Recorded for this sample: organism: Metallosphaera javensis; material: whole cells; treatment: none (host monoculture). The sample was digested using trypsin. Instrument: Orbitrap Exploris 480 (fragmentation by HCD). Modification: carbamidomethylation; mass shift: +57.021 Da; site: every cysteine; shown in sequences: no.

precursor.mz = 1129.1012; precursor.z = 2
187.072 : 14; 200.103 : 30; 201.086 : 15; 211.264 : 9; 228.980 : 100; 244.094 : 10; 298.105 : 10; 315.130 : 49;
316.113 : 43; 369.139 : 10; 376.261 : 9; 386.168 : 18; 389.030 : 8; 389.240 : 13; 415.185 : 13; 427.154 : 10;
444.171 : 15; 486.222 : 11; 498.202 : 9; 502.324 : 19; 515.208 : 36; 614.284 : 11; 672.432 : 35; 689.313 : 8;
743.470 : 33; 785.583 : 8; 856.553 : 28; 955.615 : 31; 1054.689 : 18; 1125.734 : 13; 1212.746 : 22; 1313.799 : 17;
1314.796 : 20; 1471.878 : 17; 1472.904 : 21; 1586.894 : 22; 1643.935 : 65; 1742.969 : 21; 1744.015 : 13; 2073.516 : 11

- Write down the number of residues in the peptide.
  Peptide length = 23 residues.

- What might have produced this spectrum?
  AQDAEVGDGTTSAVVLAGLLLEK 99%

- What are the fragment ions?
  187.07 [internal-DA] | 200.10 [b2] | 201.09 [internal-AE] | 244.09 [internal-QD] | 298.11 [b3-NH3] | 315.13 [b3] | 316.11 [internal-DAE] | 369.14 [b4-NH3] | 386.17 [b4] | 389.24 [y3] | 415.19 [internal-DAEV] | 444.17 [internal-QDAE] | 502.32 [y4] | 515.21 [b5] | 614.28 [b6] | 672.43 [y6] | 743.47 [y7] | 856.55 [y8] | 955.62 [y9] | 1054.69 [y10] | 1125.73 [y11] | 1212.75 [y12] | 1313.80 [y13] | 1314.80 [y13 M+1] | 1471.88 [y15] | 1586.89 [y16] | 1643.94 [y17] | 1742.97 [y18]

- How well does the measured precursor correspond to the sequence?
  Calculated m/z: 1129.0997; error: +1.3 ppm.

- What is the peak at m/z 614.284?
  Ion: b6. m/z: 614.284. Corresponds to the first 6 residues (AQDAEV), charge 1+.